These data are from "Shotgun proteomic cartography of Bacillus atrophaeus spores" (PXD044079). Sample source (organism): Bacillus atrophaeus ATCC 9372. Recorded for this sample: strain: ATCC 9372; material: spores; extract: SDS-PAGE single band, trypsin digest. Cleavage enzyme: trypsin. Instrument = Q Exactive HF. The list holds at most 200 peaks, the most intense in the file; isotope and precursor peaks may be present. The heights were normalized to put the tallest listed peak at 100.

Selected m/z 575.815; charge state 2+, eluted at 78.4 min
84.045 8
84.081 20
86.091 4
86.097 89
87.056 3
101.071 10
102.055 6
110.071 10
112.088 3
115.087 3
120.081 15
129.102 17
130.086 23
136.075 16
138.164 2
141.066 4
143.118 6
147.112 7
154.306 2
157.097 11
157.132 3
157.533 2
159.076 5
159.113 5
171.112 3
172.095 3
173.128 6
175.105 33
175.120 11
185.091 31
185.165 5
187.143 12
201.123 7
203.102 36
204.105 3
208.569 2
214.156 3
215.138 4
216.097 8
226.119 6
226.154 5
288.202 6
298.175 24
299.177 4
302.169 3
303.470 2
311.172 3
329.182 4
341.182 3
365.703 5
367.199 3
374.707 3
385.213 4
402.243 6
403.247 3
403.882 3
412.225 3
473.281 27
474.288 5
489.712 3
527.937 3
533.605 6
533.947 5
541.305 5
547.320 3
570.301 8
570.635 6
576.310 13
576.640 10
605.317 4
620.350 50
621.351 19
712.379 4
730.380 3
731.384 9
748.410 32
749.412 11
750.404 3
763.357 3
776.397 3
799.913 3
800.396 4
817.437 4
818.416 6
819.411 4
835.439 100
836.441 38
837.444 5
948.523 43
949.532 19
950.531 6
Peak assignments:
835.439	y7
86.097	imm. L/I
620.350	y5
948.523	y8
836.441	y7 isotope
203.102	b2
175.105	a2
748.410	y6
185.091	b2-H2O
473.281	y4
298.175	b3-H2O
949.532	y8 isotope
621.351	y5 isotope
120.081	imm. F
187.143	int. TL-CO
175.120	y1
749.412	y6 isotope
101.071	imm. Q
84.045	imm. Q-NH3
216.097	int. SQ
201.123	int. LS
402.243	y3
173.128	int. LS-CO
288.202	y2
950.531	y8 2nd isotope
818.416	y7-NH3
474.288	y4 isotope
837.444	y7 2nd isotope
299.177	b3-H2O isotope
817.437	y7-H2O
215.138	int. TL
329.182	int. LSQ
87.056	imm. N
311.172	int. LSQ-H2O
204.105	b2 isotope
112.088	imm. R-NH3
302.169	y5-NH3++
374.707	y6++
403.247	y3 isotope
Rank 1: TTLSQFANIR
Probability: 0.99
Alternatives: none
Modifications: none | Molecular formula: C50H83N15O16 | Monoisotopic mass: 1149.6142 Da | Explained intensity: 70% | Protein: DNA gyrase subunit A (gyrA, A0ABM5M3A3) | Location: 625-634 | Taxon: Bacillus atrophaeus | Observed mass: 1149.615 Da